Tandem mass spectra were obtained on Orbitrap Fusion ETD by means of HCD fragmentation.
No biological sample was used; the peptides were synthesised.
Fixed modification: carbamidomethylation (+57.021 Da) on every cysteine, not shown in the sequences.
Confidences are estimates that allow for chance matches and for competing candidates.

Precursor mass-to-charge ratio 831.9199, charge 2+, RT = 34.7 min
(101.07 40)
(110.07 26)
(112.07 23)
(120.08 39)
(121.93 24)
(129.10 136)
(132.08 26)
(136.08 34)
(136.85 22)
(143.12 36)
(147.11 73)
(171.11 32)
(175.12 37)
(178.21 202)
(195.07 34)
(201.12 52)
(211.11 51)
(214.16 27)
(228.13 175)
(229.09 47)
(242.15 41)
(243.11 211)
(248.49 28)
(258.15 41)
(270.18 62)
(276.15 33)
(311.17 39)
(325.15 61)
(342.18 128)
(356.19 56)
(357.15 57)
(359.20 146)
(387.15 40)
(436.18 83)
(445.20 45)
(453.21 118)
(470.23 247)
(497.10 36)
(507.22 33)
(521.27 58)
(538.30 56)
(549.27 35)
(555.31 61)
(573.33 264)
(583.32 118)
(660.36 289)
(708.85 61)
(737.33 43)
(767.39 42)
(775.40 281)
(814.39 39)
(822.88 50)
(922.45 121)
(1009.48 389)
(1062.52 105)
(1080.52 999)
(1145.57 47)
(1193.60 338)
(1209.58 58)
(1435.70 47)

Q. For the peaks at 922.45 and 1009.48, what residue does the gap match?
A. The residue mass of serine (S) is 87.03, which matches the gap of 87.03.

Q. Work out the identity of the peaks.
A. {"147.11": "y1 +K", "276.15": "y2 +E", "573.33": "y5 +PSL", "660.36": "y6 +S", "922.45": "y8 +FD", "1009.48": "y9 +S", "1080.52": "y10 +A", "1193.60": "y11 +I", "1435.70": "y13 +NQ", "228.13": "b2 +LN", "342.18": "b3 +N", "470.23": "b4 +Q", "583.32": "b5 +I", "129.10": "y1-H2O", "258.15": "y2-H2O", "555.31": "y5-H2O", "1062.52": "y10-H2O", "211.11": "b2-NH3", "325.15": "b3-NH3", "453.21": "b4-NH3", "201.12": "int(SL)", "214.16": "int(QI-CO)", "229.09": "int(NN)", "242.15": "int(QI)", "243.11": "int(NQ)", "356.19": "int(NQI)", "357.15": "int(NNQ)", "387.15": "int(DSPS)", "101.07": "Q immonium", "120.08": "F immonium"}

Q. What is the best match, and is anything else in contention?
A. LNNQIASFDSPSLEK
Confidence: almost certain

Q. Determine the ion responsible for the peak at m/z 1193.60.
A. Peak m/z 1193.60 -> y11: the last 11 residues (IASFDSPSLEK), charge 1+.